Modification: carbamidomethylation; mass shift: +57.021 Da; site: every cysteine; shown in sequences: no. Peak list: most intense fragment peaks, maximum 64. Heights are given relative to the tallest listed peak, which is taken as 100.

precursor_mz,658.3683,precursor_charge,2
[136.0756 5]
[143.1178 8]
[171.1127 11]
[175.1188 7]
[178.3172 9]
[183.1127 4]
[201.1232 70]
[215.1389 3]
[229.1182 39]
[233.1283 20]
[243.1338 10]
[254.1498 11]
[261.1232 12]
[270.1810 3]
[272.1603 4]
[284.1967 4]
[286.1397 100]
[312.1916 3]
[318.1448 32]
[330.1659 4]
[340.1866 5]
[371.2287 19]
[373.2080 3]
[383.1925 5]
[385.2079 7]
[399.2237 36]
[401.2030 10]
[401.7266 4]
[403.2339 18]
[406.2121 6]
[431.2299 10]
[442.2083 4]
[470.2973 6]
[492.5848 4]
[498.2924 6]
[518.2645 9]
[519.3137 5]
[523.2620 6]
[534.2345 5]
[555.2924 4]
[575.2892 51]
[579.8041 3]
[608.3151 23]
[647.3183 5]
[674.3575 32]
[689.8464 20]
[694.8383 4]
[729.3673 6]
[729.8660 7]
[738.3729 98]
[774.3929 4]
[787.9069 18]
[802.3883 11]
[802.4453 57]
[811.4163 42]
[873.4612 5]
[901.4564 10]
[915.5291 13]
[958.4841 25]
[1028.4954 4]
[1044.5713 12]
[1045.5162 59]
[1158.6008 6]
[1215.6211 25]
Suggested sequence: ASIELPWSALTK
Posterior probability: 0.60
Could also be: something else (confidence 0.40)
Neutral mass: 1314.722 Da
Peak assignments:
- 802.4453: y7
- 915.5291: y8
- 1044.5713: y9
- 254.1498: b3-H2O
- 401.2030: b4
- 519.3137: y5
- 383.1925: b4-H2O
- 401.7266: y7^2
- 272.1603: b3
- 373.2080: a4

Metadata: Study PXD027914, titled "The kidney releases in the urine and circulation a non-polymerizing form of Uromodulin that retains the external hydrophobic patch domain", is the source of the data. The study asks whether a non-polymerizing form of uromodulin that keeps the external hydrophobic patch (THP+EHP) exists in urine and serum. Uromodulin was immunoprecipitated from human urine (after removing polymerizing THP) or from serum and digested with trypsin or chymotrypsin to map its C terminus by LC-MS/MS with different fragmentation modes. Enzyme: trypsin. Precursors were fragmented using HCD.